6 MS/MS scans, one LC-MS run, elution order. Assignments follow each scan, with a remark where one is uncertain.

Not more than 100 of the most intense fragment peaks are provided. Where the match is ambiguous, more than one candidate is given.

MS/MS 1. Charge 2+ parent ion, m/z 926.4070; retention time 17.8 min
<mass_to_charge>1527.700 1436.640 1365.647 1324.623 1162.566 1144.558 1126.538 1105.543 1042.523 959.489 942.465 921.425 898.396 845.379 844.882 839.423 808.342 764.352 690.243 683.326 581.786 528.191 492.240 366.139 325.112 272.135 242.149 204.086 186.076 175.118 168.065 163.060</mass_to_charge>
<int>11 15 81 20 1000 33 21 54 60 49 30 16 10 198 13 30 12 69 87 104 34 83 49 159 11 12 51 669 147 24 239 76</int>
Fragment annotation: 175.12 y(1) +R; 242.15 b(2) +LQ; 272.14 y(2)-17; 168.07 oxonium HexNAc-2H2O; 186.08 oxonium HexNAc-H2O; 204.09 oxonium HexNAc; 366.14 oxonium HexHexNAc; 528.19 oxonium Hex2HexNAc; 581.79 Y1^2; 683.33 Y2^2; 764.35 Y3^2; 845.38 Y4^2; 959.49 Y0; 1162.57 Y1; 1365.65 Y2; 1527.70 Y3
Candidate: LQLSNDN(HexNAc2Hex3)R (confidence 0.90)
Monoisotopic mass: 1850.8004 Da; Precursor error: -0.5 ppm; Precursor neutral mass: 1850.799 Da

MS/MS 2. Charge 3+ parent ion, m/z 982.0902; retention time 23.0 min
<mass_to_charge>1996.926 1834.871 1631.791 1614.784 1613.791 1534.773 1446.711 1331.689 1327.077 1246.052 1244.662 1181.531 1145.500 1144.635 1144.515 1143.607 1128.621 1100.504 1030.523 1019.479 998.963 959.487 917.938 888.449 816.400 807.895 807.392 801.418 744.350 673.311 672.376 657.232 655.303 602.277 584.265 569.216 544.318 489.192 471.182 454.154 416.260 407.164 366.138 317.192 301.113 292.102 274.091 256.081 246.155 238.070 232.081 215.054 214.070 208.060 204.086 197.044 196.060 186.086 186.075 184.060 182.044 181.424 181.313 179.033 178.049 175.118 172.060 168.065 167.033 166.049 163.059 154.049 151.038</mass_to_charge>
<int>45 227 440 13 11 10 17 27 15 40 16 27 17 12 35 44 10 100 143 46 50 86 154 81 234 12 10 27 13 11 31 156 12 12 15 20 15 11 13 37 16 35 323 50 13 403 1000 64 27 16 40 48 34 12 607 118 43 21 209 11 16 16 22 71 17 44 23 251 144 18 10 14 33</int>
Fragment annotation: 175.12 y(1) +R; 246.16 y(2) +A; 317.19 y(3) +A; 416.26 y(4) +V; 544.32 y(5) +Q; 672.38 y(6) +Q; 801.42 y(7) +E; 888.45 y(8) +S; 959.49 y(9) +A; 1030.52 y(10) +A; 1143.61 y(11) +I; 1244.66 y(12) +T; 1331.69 y(13) +S; 1446.71 y(14) +D; 186.09 b(2) +GQ; 301.11 b(3) +D; 489.19 b(5) +ST; 602.28 b(6) +I; 673.31 b(7) +A; 744.35 b(8) +A; 471.18 b(5)-18; 584.27 b(6)-18; 655.30 b(7)-18; 168.07 oxonium HexNAc-2H2O; 186.08 oxonium HexNAc-H2O; 204.09 oxonium HexNAc; 274.09 oxonium NeuAc-H2O; 292.10 oxonium NeuAc; 366.14 oxonium HexHexNAc; 657.23 oxonium HexHexNAcNeuAc; 816.40 Y0^2; 917.94 Y1^2; 1631.79 Y0; 1834.87 Y1
Candidate: GQDSTIAASEQQVAAR + O-linked sugar of composition HexNAc2Hex2NeuAc2 (+1312.455 Da) (site open) (confidence 0.90)
Precursor neutral mass: 2943.249 Da

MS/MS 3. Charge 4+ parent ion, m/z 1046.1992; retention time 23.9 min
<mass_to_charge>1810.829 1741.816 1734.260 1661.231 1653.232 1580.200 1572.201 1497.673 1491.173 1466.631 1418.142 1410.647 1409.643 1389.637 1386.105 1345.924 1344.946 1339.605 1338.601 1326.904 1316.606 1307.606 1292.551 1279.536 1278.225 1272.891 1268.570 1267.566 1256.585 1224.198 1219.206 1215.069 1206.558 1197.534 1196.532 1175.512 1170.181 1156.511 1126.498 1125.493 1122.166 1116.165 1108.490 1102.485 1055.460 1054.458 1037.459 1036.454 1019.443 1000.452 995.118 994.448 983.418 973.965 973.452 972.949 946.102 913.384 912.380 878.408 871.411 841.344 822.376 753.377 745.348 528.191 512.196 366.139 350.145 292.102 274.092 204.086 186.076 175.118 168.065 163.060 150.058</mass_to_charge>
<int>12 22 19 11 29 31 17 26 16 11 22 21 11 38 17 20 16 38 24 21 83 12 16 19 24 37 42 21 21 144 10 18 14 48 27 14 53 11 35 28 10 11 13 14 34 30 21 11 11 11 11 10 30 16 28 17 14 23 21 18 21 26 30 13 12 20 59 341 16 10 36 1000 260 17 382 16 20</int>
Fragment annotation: nothing assigned
Candidate: unknown
Precursor neutral mass: 4180.768 Da

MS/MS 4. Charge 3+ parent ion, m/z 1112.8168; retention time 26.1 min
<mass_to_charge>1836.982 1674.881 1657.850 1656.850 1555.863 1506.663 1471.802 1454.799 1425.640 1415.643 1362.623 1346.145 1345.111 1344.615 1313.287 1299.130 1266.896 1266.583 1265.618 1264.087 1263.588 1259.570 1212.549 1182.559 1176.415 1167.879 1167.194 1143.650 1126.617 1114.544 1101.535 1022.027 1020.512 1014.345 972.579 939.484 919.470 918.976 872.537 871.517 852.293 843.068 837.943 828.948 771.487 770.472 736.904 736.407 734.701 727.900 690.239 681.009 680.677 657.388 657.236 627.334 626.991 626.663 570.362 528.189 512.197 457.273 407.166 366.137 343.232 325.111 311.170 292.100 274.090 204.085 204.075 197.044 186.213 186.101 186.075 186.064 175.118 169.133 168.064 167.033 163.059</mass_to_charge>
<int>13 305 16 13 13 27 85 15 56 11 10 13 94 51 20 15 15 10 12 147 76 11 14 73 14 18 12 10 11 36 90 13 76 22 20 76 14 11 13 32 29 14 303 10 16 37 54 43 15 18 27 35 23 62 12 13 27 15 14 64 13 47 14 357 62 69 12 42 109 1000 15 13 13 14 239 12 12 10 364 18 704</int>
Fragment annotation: 343.23 y(3) +PVK; 457.27 y(4) +N; 570.36 y(5) +I; 657.39 y(6) +S; 770.47 y(7) +L; 871.52 y(8) +T; 311.17 b(3)-18; 168.06 oxonium HexNAc-2H2O; 186.08 oxonium HexNAc-H2O; 204.09 oxonium HexNAc; 366.14 oxonium HexHexNAc; 528.19 oxonium Hex2HexNAc; 626.66 Y2^3; 680.68 Y3^3; 736.41 Y0^2; 837.94 Y1^2; 939.48 Y2^2; 1020.51 Y3^2; 1101.54 Y4^2; 1182.56 Y5^2; 1471.80 Y0; 1674.88 Y1; 681.01 Y3^3 13C; 736.90 Y0^2 13C
Candidate: LSQGNTTLSINPVK, glycosylated (about 1865 Da of glycan, composition uncertain) (confidence 0.90)
Precursor neutral mass: 3335.429 Da

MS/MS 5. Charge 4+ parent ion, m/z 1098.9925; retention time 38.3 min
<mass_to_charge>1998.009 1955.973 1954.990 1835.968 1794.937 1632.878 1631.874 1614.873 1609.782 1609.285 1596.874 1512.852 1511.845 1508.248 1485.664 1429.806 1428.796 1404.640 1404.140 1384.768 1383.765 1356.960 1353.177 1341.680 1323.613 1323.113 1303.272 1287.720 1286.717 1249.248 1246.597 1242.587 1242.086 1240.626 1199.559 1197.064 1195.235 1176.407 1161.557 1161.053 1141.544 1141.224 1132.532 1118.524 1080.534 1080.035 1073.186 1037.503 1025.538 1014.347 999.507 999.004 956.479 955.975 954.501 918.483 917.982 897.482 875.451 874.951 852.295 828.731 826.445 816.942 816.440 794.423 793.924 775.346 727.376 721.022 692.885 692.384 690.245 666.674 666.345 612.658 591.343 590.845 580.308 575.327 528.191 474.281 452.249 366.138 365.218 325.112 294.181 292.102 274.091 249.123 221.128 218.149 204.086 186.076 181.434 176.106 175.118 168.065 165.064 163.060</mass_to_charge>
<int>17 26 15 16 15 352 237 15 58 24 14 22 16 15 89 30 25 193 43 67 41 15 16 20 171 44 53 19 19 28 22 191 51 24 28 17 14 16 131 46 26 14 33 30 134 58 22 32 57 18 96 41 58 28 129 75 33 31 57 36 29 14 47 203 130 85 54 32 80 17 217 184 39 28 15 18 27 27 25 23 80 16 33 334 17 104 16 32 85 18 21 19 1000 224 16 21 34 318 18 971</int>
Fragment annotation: nothing assigned
Candidate: unassigned
Precursor neutral mass: 4391.941 Da

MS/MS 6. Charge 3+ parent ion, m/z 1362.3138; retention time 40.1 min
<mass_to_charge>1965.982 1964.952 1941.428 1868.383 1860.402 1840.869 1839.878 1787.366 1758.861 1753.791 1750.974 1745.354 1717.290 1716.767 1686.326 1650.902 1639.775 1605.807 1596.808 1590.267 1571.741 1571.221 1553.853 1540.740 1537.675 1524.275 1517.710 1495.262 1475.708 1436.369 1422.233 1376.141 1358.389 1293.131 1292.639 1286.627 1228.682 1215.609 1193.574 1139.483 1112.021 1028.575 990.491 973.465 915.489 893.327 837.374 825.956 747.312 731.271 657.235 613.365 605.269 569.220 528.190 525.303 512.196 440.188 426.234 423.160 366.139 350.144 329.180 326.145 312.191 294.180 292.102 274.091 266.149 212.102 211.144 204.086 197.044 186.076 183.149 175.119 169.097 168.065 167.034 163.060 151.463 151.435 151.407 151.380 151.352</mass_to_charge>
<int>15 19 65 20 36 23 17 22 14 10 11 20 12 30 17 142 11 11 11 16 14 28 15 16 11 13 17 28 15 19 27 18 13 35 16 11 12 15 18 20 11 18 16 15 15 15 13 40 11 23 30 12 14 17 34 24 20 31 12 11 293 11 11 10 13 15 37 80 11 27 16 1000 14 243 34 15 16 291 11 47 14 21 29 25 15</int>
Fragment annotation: 175.12 y(1) +R; 613.37 y(5); 915.49 y(8) +TNS; 1028.58 y(9) +L; 1228.68 y(11) +TV; 1553.85 y(14) +PEV; 1650.90 y(15) +P; 825.96 y(15)^2; 990.49 b(9); 973.47 b(9)-17; 168.07 oxonium HexNAc-2H2O; 186.08 oxonium HexNAc-H2O; 204.09 oxonium HexNAc; 366.14 oxonium HexHexNAc; 512.20 oxonium HexHexNAcFuc; 528.19 oxonium Hex2HexNAc; 1422.23 Y1^2; 1495.26 Y1+Fuc^2; 1596.81 Y2+Fuc^2; 183.15 int. PI-28; 211.14 int. PI; 294.18 int. VPP; 312.19 int. TPI; 329.18 int. ITN; 426.23 int. PITN; 525.30 int. PITNV
Candidate: SNYTPITNVPPEVTVLTNSPVELR with an N-glycan of about 1445 Da, composition not settled (confidence 0.90)
Precursor neutral mass: 4083.920 Da

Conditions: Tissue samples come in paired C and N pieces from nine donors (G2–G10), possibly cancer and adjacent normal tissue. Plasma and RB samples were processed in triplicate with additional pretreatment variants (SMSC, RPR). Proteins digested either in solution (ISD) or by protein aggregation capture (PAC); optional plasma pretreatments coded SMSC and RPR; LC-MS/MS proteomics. Proteolysis: trypsin. Precursors were fragmented using HCD.